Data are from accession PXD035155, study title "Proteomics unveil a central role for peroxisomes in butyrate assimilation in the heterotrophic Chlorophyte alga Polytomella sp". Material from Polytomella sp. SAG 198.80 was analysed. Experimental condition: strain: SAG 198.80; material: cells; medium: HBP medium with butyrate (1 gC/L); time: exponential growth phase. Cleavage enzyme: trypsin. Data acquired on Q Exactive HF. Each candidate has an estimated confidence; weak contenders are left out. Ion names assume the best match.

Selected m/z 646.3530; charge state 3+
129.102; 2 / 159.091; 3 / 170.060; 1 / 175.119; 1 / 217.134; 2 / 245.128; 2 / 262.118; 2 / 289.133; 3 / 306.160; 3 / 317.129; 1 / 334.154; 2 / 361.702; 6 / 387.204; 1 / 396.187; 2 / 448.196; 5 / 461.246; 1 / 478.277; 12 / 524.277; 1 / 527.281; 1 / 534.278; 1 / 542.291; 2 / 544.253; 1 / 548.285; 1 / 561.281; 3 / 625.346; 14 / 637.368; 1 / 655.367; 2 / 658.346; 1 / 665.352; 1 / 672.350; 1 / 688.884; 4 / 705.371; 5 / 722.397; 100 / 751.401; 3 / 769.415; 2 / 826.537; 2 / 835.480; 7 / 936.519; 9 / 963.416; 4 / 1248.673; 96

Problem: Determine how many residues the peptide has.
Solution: 17 amino acid residues.

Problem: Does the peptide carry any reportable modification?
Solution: None to report.

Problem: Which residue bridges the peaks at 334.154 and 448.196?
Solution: The interval measures 114.042 and matches asparagine (N), residue mass 114.043.

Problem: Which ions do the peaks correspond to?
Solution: y1 +R (175.12) | y4 +FGV (478.28) | y5 +F (625.35) | y6 +P (722.40) | y6²⁺ (361.70) | y7 +L (835.48) | y8 +T (936.52) | y12 (1248.67) | y13²⁺ +K (688.88) | b2 +WF (334.15) | b3 +N (448.20) | b4 +L (561.28) | y4-NH3 (461.25) | y6-NH3 (705.37) | b4-NH3 (544.25) | b5-NH3 (672.35) | a2 (306.16) | internal PF-CO (217.13) | internal PF (245.13) | internal FN (262.12) | internal PGSATL (527.28) | internal PFFGV (548.29) | W immonium (159.09)

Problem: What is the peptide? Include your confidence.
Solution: WFNLKPGSATLPFFGVR (prob. 0.99)

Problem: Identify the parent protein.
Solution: acetate--CoA ligase (A6XGS5, Polytomella parva), residues 20 to 36.